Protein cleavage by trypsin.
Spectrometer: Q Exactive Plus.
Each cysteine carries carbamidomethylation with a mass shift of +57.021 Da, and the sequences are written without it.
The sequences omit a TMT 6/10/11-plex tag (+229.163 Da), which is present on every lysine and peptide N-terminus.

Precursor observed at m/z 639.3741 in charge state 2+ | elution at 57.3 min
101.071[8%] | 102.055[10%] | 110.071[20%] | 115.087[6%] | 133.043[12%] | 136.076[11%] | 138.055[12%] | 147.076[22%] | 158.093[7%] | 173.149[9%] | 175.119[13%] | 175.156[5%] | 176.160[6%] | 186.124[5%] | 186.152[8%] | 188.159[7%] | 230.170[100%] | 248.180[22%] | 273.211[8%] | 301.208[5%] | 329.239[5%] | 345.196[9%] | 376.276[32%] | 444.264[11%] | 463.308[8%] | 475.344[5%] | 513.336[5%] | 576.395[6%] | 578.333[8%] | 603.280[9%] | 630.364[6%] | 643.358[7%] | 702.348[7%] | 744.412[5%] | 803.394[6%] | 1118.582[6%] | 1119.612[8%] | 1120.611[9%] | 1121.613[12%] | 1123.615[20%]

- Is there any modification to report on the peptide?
  No, there is none to report.

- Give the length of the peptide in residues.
  Residue count: 7.

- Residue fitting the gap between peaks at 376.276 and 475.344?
  The step is 99.068; valine (V) has residue mass 99.068 and matches it.

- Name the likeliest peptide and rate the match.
  DEEVTVK
P(correct): 99%
Not ruled out: none

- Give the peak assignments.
  376.276 y1; 475.344 y2; 576.395 y3; 345.196 b1; 603.280 b3; 702.348 b4; 803.394 b5; 630.364 parent-H2O(2+); 102.055 E immonium; 230.170 cleaved tag

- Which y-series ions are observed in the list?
  y1, y2 and y3.

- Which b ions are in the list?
  b1, b3, b4 and b5.

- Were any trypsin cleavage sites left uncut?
  There are none.